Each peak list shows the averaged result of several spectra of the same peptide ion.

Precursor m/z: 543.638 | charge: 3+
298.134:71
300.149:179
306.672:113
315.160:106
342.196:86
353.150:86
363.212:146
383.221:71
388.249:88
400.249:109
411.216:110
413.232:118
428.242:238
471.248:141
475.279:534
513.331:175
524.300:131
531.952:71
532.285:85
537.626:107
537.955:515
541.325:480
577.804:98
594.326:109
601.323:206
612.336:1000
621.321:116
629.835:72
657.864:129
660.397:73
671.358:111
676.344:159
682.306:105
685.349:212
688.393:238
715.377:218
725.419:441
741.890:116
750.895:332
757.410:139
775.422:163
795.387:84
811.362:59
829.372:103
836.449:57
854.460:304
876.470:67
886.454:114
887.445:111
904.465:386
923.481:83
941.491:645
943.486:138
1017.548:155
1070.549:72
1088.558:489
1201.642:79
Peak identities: y5 = 612.336, y8 = 941.491, y4 = 475.279, p-17^3+ = 537.955, y9 = 1088.558, b5 = 541.325, y6 = 725.419, b8 = 904.465, y13^2+ = 750.895, y7 = 854.460, b4 = 428.242, b6 = 688.393, y12^2+ = 715.377, b12^2+ = 685.349, y10^2+ = 601.323, internal ADL = 300.149, a5 = 513.331, b7 = 775.422, b12-18^2+ = 676.344, b9 = 1017.548, y6^2+ = 363.212, y8^2+ = 471.248, b7-18 = 757.410, b5-17 = 524.300, y11^2+ = 657.864, internal ADLI = 413.232, b13^2+ = 741.890, b11^2+ = 621.321, b8-18 = 886.454, y5^2+ = 306.672, b8-17 = 887.445, b4-17 = 411.216, a4 = 400.249, y5-18 = 594.326, p-18^3+ = 537.626, b3 = 315.160, b10^2+ = 577.804, y3 = 388.249, internal DLI = 342.196, internal HSQ = 353.150, y8-18 = 923.481, y10 = 1201.642, a6 = 660.397, y9-18 = 1070.549, b3-17 = 298.134, a8 = 876.470, y7-18 = 836.449
Candidate peptides: {"KADLIFSEIHSQIK": "firm"}
Molecular formula: C74H121N19O22 | Explained intensity: 92% | Cleavages seen: 13 of 13

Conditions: Organism of origin: Zea mays. The data were collected using CID fragmentation.